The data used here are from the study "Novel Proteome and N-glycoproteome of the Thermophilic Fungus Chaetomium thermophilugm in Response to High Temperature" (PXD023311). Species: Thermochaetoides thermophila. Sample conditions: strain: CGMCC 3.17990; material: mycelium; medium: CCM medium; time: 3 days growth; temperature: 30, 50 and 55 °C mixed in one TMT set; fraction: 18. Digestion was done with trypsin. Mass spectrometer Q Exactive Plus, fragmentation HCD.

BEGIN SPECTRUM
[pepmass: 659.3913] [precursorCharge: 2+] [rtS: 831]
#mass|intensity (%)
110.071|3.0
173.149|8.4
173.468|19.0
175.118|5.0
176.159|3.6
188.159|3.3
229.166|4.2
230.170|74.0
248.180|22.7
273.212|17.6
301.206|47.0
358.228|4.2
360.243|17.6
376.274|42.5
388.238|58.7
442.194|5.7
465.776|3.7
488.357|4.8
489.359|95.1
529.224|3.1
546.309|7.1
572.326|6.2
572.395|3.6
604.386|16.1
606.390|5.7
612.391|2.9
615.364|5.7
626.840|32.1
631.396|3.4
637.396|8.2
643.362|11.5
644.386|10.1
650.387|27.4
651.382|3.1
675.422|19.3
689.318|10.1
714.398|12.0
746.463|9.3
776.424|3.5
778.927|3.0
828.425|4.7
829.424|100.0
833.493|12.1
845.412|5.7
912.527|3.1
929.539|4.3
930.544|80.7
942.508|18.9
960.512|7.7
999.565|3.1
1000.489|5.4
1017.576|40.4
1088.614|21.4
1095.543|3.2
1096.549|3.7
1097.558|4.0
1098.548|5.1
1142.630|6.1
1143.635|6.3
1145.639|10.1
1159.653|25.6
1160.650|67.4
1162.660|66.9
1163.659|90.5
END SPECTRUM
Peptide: (tmt)-AGVDAADIK(tmt) (70%); alternatively (tmt)-GAVDAADIK(tmt) (5%); alternatively other (25%)
These differ by one swap of neighbours.
Annotated peaks for the first candidate:
230.17 → intact tag
273.21 → a1
301.21 → b1
358.23 → b2
376.27 → y1
489.36 → y2
572.33 → b4
604.39 → y3
615.36 → a5
643.36 → b5
650.39 → parent-H2O++
675.42 → y4
714.40 → b6
746.46 → y5
829.42 → b7
942.51 → b8
999.57 → y8-H2O
1017.58 → y8